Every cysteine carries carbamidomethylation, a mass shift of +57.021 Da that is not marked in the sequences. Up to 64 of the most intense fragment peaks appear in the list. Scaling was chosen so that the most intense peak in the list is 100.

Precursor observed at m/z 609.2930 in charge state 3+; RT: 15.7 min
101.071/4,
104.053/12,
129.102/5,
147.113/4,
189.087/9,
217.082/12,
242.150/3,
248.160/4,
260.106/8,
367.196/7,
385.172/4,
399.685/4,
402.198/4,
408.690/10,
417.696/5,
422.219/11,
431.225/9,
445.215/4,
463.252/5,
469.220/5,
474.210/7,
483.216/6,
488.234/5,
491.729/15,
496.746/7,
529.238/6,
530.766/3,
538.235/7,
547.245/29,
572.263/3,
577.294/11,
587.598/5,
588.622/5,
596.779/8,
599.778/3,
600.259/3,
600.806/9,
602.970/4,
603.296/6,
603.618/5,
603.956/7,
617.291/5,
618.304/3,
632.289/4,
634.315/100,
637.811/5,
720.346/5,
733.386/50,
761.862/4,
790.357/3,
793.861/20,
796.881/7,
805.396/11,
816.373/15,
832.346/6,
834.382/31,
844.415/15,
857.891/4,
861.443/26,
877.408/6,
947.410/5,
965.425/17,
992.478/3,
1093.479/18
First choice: SEGKTETTMQVGNSQTK
Posterior probability: 99%
Other candidates: none found
Measured neutral mass: 1824.857 Da | Order taken from the database: S1-E2, G3-K4, T5-E6, S14-Q15
Peak identities:
immonium Q: 101.07
immonium M: 104.05
y(1)-18: 129.10
y(1): 147.11
a(2): 189.09
b(2): 217.08
y(2): 248.16
internal MQ: 260.11
y(7)^2: 367.20
b(4)-17: 385.17
b(4): 402.20
b(8)-18^2: 408.69
b(8)^2: 417.70
y(8)-18^2: 422.22
y(8)^2: 431.23
y(4): 463.25
b(9)-18^2: 474.21
b(9)^2: 483.22
y(9)-17^2: 488.23
y(9)^2: 496.75
b(10)-18^2: 538.24
b(10)^2: 547.25
y(5): 577.29
b(11)^2: 596.78
p-17^3: 603.62
p-17^3 iso1: 603.96
y(6)-17: 617.29
b(6): 632.29
y(6): 634.32
y(7): 733.39
y(15)-17^2: 796.88
y(15)^2: 805.40
b(8)-18: 816.37
b(8): 834.38
y(8)-17: 844.42
y(8): 861.44
b(9)-18: 947.41
b(9): 965.43
y(9): 992.48
b(10): 1093.48

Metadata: Recorded for this sample: run type: standard. Fragmented by HCD. These are synthetic peptides, not a digest.